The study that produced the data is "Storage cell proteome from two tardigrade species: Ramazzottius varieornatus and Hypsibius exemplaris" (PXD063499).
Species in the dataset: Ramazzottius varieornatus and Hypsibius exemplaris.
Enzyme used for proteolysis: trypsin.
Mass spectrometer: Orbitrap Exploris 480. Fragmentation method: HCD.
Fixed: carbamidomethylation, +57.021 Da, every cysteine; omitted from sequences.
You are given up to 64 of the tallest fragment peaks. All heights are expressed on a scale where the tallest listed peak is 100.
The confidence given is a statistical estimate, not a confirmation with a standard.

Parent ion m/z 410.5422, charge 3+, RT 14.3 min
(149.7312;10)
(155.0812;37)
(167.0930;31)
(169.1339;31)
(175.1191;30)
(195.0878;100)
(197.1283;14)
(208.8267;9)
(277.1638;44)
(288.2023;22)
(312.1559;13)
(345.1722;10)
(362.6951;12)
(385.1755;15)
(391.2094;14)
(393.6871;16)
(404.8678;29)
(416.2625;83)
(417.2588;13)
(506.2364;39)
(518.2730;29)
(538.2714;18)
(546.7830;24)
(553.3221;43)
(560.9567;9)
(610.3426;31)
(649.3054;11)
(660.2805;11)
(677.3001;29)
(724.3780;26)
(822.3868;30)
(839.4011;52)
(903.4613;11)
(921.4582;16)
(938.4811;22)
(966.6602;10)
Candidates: {"HGPVDNGHQIR": "very strong, 99%"}
Modifications: none
Calculated monoisotopic mass: 1228.6061 Da
Mass error: -1.1 ppm
Bonds covered: 10 of 10
Protein: Chitin-binding type-2 domain-containing protein (RvY_05937-1, A0A1D1UWU1)
Precursor neutral mass: 1228.605 Da
Specificity: one end was not made by the enzyme
Peak annotations: y1 175.12, y2 288.20, y3 416.26, y4 553.32, y4++ 277.16, y5 610.34, y6++ 362.70, y8 938.48, y9++ 518.27, y10++ 546.78, b2 195.09, b4 391.21, b5 506.24, b7 677.30, y7-NH3 822.39, y8-NH3 921.46, y10-NH3++ 538.27, b7-NH3 660.28, a2 167.09, a7 649.31, prec-NH3+++ 404.87, int GP 155.08, int PV-CO 169.13, int PV 197.13, int PVD 312.16